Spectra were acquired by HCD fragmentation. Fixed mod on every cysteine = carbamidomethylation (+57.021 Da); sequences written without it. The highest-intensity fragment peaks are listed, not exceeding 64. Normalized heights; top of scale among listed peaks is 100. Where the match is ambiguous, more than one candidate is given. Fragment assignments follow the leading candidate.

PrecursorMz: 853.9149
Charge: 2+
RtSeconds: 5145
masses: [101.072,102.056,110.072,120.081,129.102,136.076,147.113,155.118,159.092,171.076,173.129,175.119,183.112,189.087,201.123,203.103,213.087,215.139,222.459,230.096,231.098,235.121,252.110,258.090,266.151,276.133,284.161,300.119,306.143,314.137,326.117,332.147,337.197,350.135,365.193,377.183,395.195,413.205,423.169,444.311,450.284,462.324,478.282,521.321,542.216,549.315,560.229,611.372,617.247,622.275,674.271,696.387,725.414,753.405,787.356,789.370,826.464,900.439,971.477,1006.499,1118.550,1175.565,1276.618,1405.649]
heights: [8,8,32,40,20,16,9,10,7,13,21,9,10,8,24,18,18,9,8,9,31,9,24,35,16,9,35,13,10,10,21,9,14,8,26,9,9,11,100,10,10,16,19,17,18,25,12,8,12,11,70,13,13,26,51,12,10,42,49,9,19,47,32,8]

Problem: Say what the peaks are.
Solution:
| m/z | ion |
|---|---|
| 423.169 | y_3 |
| 674.271 | y_6 |
| 787.356 | y_7 |
| 971.477 | y_9 |
| 1175.565 | y_11 |
| 900.439 | y_8 |
| 120.081 | imm(F) |
| 258.090 | internal PC |
| 284.161 | b_3-H2O |
| 1276.618 | y_12 |
| 110.072 | imm(H) |
| 231.098 | internal TE |
| 365.193 | internal LGGH |
| 201.123 | b_2 |
| 252.110 | internal GGH |
| 173.129 | a_2 |
| 326.117 | y_2 |
| 1118.550 | y_10 |
| 213.087 | internal TE-H2O |
| 203.103 | internal TE-CO |
| 542.216 | y_4-H2O |
| 171.076 | internal ST-H2O |
| 789.370 | b_8-H2O |
| 560.229 | y_4 |
| 617.247 | y_5 |
| 413.205 | b_4-H2O |
| 183.112 | b_2-H2O |
| 314.137 | internal TET-H2O |
| 306.143 | internal TGF |
| 332.147 | internal TET |
| 276.133 | internal GFA |
| 230.096 | internal PC-CO |
| 235.121 | internal HP |
| 377.183 | internal TGFA |
| 102.056 | imm(E) |
| 1405.649 | y_13 |
| 189.087 | internal ST |

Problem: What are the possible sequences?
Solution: LSTETGFALLGGHPCF 99%

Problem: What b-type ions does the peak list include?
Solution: b2.